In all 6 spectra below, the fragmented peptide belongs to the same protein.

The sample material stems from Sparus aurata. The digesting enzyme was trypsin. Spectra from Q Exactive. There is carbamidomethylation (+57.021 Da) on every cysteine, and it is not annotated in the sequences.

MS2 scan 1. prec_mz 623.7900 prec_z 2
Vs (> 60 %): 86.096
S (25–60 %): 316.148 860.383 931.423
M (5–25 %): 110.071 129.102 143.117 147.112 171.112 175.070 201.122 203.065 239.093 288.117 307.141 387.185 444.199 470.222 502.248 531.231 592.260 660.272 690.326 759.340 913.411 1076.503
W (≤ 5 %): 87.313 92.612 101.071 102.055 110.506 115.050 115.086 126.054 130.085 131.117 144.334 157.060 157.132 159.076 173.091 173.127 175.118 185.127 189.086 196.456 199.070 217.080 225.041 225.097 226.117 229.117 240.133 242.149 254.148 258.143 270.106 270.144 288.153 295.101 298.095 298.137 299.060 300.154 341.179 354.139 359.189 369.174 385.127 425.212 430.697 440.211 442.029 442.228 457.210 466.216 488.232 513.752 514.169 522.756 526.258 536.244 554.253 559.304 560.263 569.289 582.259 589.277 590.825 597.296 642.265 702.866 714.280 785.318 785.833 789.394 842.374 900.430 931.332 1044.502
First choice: SDIATVESHCK [0.99]
Matched peaks: L/I immonium at 86.096, E immonium at 102.055, H immonium at 110.071, y1-18 at 129.102, y1-17 at 130.085, y1 at 147.112, internal IA-28 at 157.132, internal AT at 173.091, internal TV-28 at 173.127, a2 at 175.070, internal IA at 185.127, internal ES-28 at 189.086, internal ES-18 at 199.070, internal TV at 201.122, b2 at 203.065, internal ES at 217.080, internal SH at 225.097, internal DI at 229.117, a3 at 288.153, internal HC at 298.095, b3-18 at 298.137, internal DIA at 300.154, y2 at 307.141, b3 at 316.148, internal ESH at 354.139, a4 at 359.189, b4-18 at 369.174, internal SHC at 385.127, b4 at 387.185, y7^2 at 430.697, y3 at 444.199, y8-18^2 at 457.210, y8^2 at 466.216, b5-18 at 470.222, b5 at 488.232, y9-18^2 at 513.752, internal ESHC at 514.169, y9^2 at 522.756, y4 at 531.231, b6-18 at 569.289, y5-18 at 642.265, y5 at 660.272, y6 at 759.340, y7-18 at 842.374, y7 at 860.383, y8-18 at 913.411, y8 at 931.423, y9 at 1044.502

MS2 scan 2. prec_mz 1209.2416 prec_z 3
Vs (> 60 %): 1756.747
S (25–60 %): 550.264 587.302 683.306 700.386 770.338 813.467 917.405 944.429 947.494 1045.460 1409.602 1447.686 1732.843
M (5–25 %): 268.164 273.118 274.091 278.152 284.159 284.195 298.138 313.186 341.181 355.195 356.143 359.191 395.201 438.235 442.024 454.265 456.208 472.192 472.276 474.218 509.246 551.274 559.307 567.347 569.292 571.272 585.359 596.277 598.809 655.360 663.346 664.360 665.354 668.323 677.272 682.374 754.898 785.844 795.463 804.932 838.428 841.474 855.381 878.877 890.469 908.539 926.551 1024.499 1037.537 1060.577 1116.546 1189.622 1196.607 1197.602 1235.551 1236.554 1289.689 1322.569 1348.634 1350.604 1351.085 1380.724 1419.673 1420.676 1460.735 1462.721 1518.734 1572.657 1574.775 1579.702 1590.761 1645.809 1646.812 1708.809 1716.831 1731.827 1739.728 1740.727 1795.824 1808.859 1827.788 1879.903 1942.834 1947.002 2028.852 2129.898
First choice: DISTGLLLLPVASTDTSNAPSYSNYQFSSSNGRY [0.90]
Matched peaks: internal PVA at 268.164, internal SNA at 273.118, internal GLL at 284.195, b3-18 at 298.138, internal PVAS at 355.195, internal ISTG at 359.191, y3 at 395.201, b5-18 at 456.208, b5 at 474.218, y4 at 509.246, a6 at 559.307, b6-18 at 569.292, internal PVASTD at 571.272, b6 at 587.302, y5 at 596.277, b7-18 at 682.374, y6 at 683.306, b7 at 700.386, y7 at 770.338, b8-18 at 795.463, b8 at 813.467, y15^2 at 878.877, b9-18 at 908.539, y8 at 917.405, b9 at 926.551, y9 at 1045.460, y11 at 1322.569, y25^2 at 1350.604, y12 at 1409.602, y13 at 1572.657, y15-17 at 1739.728, y15-17+i at 1740.727, y15 at 1756.747, y16 at 1827.788, y18 at 2028.852, y19 at 2129.898
Probably co-isolated: NLSKPVTTPEEIAQVATISANGDVEIGNIISNAMK, 3+, precursor 1208.96. Ions: y2 at 278.152, y5 at 550.264, y6 at 663.346, b8 at 841.474, y8 at 890.469, y9 at 947.494, y10 at 1060.577, y11 at 1189.622, b11 at 1196.607, b13 at 1380.724, y14 at 1460.735, y15 at 1574.775, y16 at 1645.809, y17 at 1732.843

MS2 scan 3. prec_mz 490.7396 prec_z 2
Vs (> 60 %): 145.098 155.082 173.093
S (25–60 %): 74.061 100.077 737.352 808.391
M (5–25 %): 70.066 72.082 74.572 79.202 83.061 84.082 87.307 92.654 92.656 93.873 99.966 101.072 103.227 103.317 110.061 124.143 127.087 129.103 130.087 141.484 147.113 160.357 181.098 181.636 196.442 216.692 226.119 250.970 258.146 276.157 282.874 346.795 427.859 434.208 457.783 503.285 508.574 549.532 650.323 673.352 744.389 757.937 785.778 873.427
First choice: ATASM[Oxidation]NLEK [0.99]
Matched peaks: T immonium at 74.061, K-17 immonium at 84.082, y1-18 at 129.103, y1-17 at 130.087, a2 at 145.098, y1 at 147.113, b2-18 at 155.082, b2 at 173.093, b3-18 at 226.119, y2-18 at 258.146, y2 at 276.157, y4 at 503.285, y5 at 650.323, y6-64 at 673.352, y6 at 737.352, y7-64 at 744.389, y7 at 808.391

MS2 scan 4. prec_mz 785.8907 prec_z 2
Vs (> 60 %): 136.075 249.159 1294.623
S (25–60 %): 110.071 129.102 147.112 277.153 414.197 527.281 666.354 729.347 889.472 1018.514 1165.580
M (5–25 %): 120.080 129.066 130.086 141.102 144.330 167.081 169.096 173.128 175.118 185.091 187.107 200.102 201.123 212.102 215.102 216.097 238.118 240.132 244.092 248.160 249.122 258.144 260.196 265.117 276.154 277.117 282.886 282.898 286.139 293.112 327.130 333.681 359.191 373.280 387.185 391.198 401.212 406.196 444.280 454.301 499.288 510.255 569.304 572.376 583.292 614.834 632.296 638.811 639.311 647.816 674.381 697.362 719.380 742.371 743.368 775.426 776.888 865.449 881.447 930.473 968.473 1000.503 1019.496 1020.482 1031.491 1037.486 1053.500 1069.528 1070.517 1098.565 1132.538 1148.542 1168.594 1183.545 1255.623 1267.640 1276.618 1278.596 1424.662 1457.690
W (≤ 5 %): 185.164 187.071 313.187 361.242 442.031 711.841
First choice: IYEFENTRIEEK [0.99]
Matched peaks: F immonium at 120.080, y1-18 at 129.102, y1-17 at 130.086, Y immonium at 136.075, y1 at 147.112, internal NT at 216.097, internal EN at 244.092, internal EF-28 at 249.122, a2 at 249.159, y2-18 at 258.144, internal YE-28 at 265.117, y2 at 276.154, internal EF at 277.117, b2 at 277.153, internal YE at 293.112, y3-18 at 387.185, b3 at 406.196, y9^2 at 583.292, y10-18^2 at 638.811, b10-18^2 at 639.311, y10^2 at 647.816, y5 at 674.381, y11^2 at 729.347, y6 at 775.426, precursor-18^2 at 776.888, y7 at 889.472, y8-18 at 1000.503, y8 at 1018.514, b8 at 1053.500, y9 at 1165.580, y10-18 at 1276.618, b10-17 at 1278.596, y10 at 1294.623, b11 at 1424.662, y11 at 1457.690

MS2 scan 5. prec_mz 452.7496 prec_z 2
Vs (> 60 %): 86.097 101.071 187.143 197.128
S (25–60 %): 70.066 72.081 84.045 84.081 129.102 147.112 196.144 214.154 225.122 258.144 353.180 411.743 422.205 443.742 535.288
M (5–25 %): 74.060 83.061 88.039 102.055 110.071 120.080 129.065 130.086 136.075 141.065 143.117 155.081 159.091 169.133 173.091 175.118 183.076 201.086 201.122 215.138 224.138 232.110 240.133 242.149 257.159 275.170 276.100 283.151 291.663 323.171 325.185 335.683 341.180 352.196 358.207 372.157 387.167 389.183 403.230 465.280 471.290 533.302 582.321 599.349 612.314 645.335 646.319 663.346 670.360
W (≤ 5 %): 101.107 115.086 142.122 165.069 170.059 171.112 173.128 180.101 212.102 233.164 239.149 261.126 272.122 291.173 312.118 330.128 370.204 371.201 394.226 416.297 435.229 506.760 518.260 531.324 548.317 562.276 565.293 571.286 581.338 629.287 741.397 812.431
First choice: QLQLM[Oxidation]QK [0.99]
Matched peaks: Q-17 immonium at 84.045, K-17 immonium at 84.081, L/I immonium at 86.097, a1 at 101.071, K immonium at 101.107, y1-18 at 129.102, y1-17 at 130.086, y1 at 147.112, a2 at 214.154, b2-18 at 224.138, b2-17 at 225.122, b2 at 242.149, y2-18 at 257.159, y2-17 at 258.144, y2 at 275.170, b3-18 at 352.196, b3-17 at 353.180, y3-64 at 358.207, b3 at 370.204, internal QLM[Oxidation] at 389.183, y3 at 422.205, precursor-18^2 at 443.742, b4-18 at 465.280, y4-64 at 471.290, y4-17 at 518.260, y4 at 535.288, y5-64 at 599.349, b5-18 at 612.314, y5-17 at 646.319, y5 at 663.346
Probably co-isolated: TIEAEAAHGTVTR, 3+, precursor 452.57. Ions: y1 at 175.118, b2 at 215.138, y5 at 533.302, y6 at 670.360, y7 at 741.397, y8 at 812.431

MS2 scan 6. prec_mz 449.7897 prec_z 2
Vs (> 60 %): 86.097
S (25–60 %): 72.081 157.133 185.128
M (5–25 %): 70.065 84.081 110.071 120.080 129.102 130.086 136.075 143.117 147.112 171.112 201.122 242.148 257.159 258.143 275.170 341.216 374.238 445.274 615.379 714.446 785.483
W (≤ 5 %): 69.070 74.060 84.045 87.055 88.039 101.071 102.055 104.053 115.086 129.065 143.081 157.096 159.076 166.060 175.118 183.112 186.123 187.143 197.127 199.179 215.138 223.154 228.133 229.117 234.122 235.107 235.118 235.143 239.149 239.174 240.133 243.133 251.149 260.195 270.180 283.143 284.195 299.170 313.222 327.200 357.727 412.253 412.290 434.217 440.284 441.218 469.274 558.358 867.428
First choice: LAVGLAVQK [0.99]
Matched peaks: V immonium at 72.081, Q-17 immonium at 84.045, K-17 immonium at 84.081, L/I immonium at 86.097, Q immonium at 101.071, y1-18 at 129.102, y1-17 at 130.086, internal AV-28 at 143.117, y1 at 147.112, internal VG at 157.096, a2 at 157.133, internal AV at 171.112, b2 at 185.128, internal VQ at 228.133, internal GLA at 242.148, y2-18 at 257.159, y2-17 at 258.143, internal VGL at 270.180, y2 at 275.170, b3 at 284.195, internal AVQ at 299.170, a4 at 313.222, b4 at 341.216, y7^2 at 357.727, y3 at 374.238, internal LAVQ at 412.253, y4 at 445.274, y5 at 558.358, y6 at 615.379, y7 at 714.446, y8 at 785.483

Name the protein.
Envoplakin-like (LOC115575925, A0A671TZM8).